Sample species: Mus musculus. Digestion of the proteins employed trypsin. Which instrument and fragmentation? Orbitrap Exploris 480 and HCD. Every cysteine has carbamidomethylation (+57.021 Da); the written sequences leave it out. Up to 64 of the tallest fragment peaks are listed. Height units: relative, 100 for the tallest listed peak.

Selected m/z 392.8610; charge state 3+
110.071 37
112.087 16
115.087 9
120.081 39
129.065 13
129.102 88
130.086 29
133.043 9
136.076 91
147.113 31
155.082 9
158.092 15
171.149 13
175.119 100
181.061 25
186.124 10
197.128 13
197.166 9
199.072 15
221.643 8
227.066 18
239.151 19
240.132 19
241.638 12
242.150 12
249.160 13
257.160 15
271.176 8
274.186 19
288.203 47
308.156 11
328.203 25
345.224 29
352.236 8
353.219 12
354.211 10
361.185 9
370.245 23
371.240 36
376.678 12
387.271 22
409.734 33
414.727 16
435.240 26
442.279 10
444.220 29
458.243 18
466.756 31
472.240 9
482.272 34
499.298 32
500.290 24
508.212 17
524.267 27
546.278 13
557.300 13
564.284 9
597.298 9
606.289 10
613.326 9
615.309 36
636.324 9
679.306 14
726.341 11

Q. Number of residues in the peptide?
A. It has 10 residues.

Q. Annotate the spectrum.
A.
| m/z | ion |
|---|---|
| 112.087 | imm. R-NH3 |
| 136.076 | imm. Y |
| 158.092 | y1-NH3 |
| 175.119 | y1 |
| 221.643 | y4++ |
| 227.066 | b2-H2O |
| 241.638 | y5-NH3++ |
| 257.160 | y2-NH3 |
| 274.186 | y2 |
| 328.203 | y6++ |
| 345.224 | y3 |
| 409.734 | y7++ |
| 442.279 | y4 |
| 458.243 | y8-NH3++ |
| 466.756 | y8++ |
| 482.272 | y5-NH3 |
| 499.298 | y5 |
| 524.267 | y9++ |

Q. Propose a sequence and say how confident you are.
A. EDNYRGPAVR
Confidence: 0.99
Probably co-isolated: KQLQDEM[Oxidation]LR (3+), giving y2 288.203, b3 370.245, y3 435.240, y4 564.284, b5 613.326, y5 679.306